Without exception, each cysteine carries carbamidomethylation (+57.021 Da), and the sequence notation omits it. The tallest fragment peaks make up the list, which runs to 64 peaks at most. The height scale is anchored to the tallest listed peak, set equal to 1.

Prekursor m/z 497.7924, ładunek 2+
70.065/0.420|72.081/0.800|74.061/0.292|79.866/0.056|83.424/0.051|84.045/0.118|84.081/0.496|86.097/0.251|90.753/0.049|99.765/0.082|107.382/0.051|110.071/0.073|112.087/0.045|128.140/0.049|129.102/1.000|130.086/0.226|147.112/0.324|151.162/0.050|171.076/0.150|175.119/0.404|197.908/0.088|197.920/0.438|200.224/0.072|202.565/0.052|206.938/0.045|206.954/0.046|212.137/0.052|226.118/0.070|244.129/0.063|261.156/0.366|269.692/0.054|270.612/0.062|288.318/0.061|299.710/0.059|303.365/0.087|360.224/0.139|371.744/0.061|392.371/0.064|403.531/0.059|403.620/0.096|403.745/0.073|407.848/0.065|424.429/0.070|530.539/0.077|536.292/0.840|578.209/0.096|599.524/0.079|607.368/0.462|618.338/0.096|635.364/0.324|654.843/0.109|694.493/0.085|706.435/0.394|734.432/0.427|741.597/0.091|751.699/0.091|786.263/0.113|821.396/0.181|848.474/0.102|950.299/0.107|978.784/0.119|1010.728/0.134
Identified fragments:
y1	147.112
y2	261.156
y3	360.224
b4	536.292
b5	635.364
b6	734.432
b7	848.474
y1-18	129.102
y1-17	130.086
y2-17	244.129
b5-17	618.338
a5	607.368
a6	706.435
imm V	72.081
imm E-18	84.045
imm K-17	84.081
imm L/I	86.097
imm H	110.071
imm R-17	112.087
Call: RLEHVVNK (90%)
Modifications: none
Monoisotopic mass: 993.5720 Da
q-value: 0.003
Protein match: 26S proteasome non-ATPase regulatory subunit 1 (A0A5K4FCI3)
Location: 145-152
Organism: Schistosoma mansoni
Precursor neutral mass: 993.570 Da
Order taken from the database: R1-H4

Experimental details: Source organism: Schistosoma mansoni. Reanalysis of shotgun proteomics data from dissected esophageal fragments of adult Schistosoma mansoni worms, aimed at characterising esophageal gland proteins (such as MEG proteins) as potential vaccine antigens. The original design compared esophageal fragments with the posterior male body as a reference proteome. Recorded for this sample: material: esophageal fragment of adult worm; time: adult, 45 days after mouse infection. Protein cleavage by trypsin. The instrument used was Q Exactive HF.